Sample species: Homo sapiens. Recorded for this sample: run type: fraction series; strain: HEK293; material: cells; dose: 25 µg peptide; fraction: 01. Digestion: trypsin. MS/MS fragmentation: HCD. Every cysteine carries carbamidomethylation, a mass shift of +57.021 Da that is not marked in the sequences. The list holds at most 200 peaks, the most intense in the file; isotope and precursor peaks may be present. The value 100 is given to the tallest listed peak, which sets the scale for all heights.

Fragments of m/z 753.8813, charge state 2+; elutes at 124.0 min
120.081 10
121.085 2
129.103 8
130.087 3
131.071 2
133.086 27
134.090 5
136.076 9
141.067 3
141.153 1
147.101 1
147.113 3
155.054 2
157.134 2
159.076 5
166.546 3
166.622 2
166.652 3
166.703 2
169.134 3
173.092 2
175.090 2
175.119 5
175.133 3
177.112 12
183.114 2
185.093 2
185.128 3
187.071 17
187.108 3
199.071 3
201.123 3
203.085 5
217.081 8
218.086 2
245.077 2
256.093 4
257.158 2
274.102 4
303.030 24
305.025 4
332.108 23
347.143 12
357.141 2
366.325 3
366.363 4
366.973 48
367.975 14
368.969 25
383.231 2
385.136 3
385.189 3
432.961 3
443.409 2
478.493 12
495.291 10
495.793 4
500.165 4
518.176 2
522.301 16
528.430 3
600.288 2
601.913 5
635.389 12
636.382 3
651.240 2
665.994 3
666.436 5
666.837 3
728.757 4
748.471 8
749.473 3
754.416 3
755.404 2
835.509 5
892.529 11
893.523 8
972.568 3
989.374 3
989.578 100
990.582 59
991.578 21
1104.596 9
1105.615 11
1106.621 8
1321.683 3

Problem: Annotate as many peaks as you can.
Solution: Imm-F = 120.08; Imm-F iso1 = 121.09; a2 = 159.08; y1 = 175.12; int SL-H2O = 183.11; b2 = 187.07; int Q(deam)S-H2O = 199.07; int SL = 201.12; int Q(deam)S = 217.08; int Q(deam)S iso1 = 218.09; int ED = 245.08; b3-H2O = 256.09; b3 = 274.10; int SED = 332.11; int DPGS = 357.14; b4-H2O = 385.14; y9++ = 495.29; y9++ iso1 = 495.79; b5-H2O = 500.17; b5 = 518.18; y4 = 522.30; y5 = 635.39; y6 = 748.47; y6 iso1 = 749.47; y7 = 835.51; y8 = 892.53; y9-NH3 = 972.57; y9 = 989.58; y9 iso1 = 990.58; y9 iso2 = 991.58; y10 = 1104.60

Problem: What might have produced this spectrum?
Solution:
  GQ(deam)SEDPGSLLSLFR (confident)

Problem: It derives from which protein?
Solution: Amino acid transporter heavy chain SLC3A2 (SLC3A2, P08195), residues 511 to 524.

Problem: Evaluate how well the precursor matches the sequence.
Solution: Calculation gives m/z 753.8754, hence an error of +7.9 ppm.

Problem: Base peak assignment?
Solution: For m/z 989.578, the assignment is y9: the last 9 residues (PGSLLSLFR), charge 1+.